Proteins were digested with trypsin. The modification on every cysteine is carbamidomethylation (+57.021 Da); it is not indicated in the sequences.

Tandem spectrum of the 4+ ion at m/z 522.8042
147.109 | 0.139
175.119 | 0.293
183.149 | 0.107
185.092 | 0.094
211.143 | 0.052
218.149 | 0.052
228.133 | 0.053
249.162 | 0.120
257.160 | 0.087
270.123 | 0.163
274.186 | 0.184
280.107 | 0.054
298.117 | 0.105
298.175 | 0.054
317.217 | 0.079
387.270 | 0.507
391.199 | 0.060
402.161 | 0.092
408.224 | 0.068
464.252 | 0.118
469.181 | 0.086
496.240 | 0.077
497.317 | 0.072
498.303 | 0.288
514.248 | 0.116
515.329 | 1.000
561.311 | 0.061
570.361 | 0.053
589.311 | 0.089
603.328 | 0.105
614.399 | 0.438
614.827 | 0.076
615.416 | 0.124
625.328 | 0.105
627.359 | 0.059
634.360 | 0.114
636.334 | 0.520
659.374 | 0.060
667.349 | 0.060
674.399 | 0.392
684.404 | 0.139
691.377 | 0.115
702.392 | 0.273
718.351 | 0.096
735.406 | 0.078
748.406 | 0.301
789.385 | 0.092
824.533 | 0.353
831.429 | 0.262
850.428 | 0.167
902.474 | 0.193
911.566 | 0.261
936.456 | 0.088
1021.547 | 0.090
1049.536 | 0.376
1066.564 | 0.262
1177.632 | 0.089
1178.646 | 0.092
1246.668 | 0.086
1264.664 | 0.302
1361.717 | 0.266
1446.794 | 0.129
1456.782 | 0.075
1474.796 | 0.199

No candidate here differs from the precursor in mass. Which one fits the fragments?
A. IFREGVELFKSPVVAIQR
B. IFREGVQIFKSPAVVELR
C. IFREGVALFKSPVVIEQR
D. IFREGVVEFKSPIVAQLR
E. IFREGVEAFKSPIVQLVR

Best fit: E
Matches (b and y ions) = 4 for A, 3 for B, 3 for C, 3 for D and 16 for E.

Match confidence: 99%
Explained peaks:
m/z 175.119: y1
m/z 183.149: internal-PI-CO
m/z 185.092: internal-SP
m/z 211.143: internal-PI
m/z 228.133: internal-VQ
m/z 257.160: y2-NH3
m/z 274.186: y2
m/z 298.175: internal-SPI
m/z 387.270: y3
m/z 497.317: y4-H2O
m/z 498.303: y4-NH3
m/z 515.329: y4
m/z 603.328: b5
m/z 614.399: y5
m/z 674.399: a6
m/z 702.392: b6
m/z 824.533: y7
m/z 831.429: b7
m/z 902.474: b8
m/z 911.566: y8
m/z 1021.547: a9
m/z 1049.536: b9
m/z 1177.632: b10
m/z 1178.646: b10 isotope
m/z 1264.664: b11
m/z 1361.717: b12
m/z 1456.782: b13-H2O
m/z 1474.796: b13